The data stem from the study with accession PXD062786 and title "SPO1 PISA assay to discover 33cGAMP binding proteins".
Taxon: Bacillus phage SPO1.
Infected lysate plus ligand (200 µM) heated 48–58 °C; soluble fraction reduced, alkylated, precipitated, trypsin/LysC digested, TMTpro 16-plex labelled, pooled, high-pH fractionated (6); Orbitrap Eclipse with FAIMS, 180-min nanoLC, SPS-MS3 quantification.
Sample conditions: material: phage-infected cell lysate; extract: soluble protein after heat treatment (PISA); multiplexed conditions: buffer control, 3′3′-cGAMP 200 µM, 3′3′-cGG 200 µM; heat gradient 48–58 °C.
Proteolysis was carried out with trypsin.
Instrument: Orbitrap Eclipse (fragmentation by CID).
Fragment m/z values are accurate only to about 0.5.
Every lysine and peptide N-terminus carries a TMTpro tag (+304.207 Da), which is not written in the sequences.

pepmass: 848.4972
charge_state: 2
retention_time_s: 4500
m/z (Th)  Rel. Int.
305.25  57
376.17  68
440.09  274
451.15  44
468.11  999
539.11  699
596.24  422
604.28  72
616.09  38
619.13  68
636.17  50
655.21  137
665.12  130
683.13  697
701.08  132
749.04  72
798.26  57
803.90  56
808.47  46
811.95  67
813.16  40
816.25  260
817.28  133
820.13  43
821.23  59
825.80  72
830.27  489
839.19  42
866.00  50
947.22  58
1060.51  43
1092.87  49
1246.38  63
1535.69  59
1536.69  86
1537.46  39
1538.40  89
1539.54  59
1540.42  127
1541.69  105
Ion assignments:
mz,ion
451.15,y1 +K
636.17,y3 +AN
376.17,b1 +A
604.28,b3 +VE
947.22,b7
1060.51,b8 +L
Peptide: AVEGNTALANK
Reliability: probable
Alternatives: nothing close
Share of listed intensity explained: 5% | Bond coverage: 5 of 10 | Observed mass: 1694.980 Da